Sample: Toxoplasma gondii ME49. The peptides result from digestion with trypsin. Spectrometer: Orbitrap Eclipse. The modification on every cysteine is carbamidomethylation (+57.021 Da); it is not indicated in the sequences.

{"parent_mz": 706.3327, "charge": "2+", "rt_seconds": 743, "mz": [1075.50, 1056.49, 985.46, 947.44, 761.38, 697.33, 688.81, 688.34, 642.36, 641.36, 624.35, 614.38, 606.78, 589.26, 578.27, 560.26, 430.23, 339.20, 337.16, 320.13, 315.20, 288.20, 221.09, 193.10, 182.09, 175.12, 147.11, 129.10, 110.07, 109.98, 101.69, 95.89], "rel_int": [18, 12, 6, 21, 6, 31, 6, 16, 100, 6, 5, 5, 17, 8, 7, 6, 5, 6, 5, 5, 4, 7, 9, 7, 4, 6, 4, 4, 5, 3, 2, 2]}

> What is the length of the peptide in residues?
Residue count: 13.

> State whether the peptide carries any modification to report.
No.

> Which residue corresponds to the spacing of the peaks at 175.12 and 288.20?
That is a gap of 113.08, so it matches leucine or isoleucine (L/I) (residue mass 113.08).

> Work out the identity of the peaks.
175.12 → y1
288.20 → y2
761.38 → y7
947.44 → y9
1075.50 → y10
606.78 → y11++
337.16 → b3
182.09 → b2-H2O
320.13 → b3-NH3
697.33 → p-H2O++
110.07 → imm. H

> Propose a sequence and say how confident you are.
QAHQGEGESAEIR - 99%